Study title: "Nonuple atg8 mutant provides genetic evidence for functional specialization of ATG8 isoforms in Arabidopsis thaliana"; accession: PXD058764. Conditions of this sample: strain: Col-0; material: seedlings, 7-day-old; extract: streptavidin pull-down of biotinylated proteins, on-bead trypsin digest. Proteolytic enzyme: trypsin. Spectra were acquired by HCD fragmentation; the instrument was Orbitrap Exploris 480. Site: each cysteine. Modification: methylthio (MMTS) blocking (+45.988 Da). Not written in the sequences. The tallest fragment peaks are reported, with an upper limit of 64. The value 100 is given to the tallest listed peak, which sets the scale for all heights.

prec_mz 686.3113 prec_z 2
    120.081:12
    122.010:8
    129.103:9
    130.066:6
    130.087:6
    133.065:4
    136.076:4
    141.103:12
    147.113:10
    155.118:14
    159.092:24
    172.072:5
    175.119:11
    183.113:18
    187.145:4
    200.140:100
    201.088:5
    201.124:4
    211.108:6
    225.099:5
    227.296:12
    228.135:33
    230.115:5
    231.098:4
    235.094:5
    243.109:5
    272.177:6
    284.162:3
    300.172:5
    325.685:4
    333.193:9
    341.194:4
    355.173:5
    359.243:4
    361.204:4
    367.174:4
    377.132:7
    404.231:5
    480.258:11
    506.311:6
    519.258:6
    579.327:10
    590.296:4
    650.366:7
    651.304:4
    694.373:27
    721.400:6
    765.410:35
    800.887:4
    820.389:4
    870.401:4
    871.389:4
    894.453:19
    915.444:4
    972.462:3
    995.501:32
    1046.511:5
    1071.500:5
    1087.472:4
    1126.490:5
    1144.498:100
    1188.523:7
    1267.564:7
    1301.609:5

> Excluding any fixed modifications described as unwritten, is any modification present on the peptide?
No.

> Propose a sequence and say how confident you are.
NICTEAGMFAIR (99%)

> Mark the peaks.
120.081 imm(F)
175.119 y1
200.140 a2
201.088 int. EA
211.108 b2-NH3
228.135 b2
231.098 int. TE
359.243 y3
377.132 b3
506.311 y4
694.373 y6
765.410 y7
894.453 y8
995.501 y9
1126.490 y10-H2O
1144.498 y10

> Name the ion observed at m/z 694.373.
The identity of the m/z 694.373 peak is y6: the last 6 residues (GMFAIR), charge 1+.

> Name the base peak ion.
The peak at m/z 200.140 is assigned to a2, which represents the first 2 residues (NI), charge 1+, minus CO.